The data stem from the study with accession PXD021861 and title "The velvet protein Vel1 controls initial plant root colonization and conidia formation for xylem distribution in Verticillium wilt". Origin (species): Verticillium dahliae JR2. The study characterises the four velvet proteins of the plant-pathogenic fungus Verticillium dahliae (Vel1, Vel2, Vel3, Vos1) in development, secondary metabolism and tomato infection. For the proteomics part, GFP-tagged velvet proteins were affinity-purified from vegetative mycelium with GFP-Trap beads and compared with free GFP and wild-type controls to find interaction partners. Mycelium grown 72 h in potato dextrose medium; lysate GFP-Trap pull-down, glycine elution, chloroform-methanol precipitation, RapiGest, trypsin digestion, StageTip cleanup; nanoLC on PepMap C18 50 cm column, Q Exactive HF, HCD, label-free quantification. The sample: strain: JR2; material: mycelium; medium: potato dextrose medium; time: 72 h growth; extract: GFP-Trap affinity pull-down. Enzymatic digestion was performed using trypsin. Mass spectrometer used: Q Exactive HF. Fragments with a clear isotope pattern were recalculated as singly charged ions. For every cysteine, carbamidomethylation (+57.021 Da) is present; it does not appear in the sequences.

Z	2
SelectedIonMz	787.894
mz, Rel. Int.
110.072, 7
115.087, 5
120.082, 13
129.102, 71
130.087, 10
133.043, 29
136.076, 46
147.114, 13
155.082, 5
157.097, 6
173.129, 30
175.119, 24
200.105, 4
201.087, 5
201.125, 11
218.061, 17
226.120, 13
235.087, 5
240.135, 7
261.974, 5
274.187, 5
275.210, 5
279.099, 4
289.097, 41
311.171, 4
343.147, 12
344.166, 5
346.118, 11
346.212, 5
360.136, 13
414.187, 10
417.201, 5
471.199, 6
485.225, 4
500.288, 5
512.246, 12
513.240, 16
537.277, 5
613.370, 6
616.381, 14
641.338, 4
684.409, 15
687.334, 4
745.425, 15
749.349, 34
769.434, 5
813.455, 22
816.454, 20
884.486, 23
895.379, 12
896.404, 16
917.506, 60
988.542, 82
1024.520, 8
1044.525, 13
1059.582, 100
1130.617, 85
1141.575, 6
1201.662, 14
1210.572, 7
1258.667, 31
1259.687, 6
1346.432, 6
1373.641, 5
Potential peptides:
#1 GVCGAAAATAETQLVR (90%)
Formula: C64H111N21O23S; Calculated mass: 1573.7882 Da; Bond coverage: 12 of 15; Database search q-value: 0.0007; Measured neutral mass: 1573.773 Da; Order not fixed by the main ion series: G1-V2, T12-L14
Ion assignments: 1059.58 y10; 1130.62 y11; 988.54 y9; 129.10 a2; 917.51 y8; 289.10 internal CGA; 1258.67 y13; 133.04 imm C(cam); 175.12 y1; 816.45 y7; 218.06 internal CG; 745.43 y6; 616.38 y5; 1201.66 y12; 360.14 internal CGAA; 157.10 b2; 274.19 y2; 201.09 internal AE; 200.11 internal GAA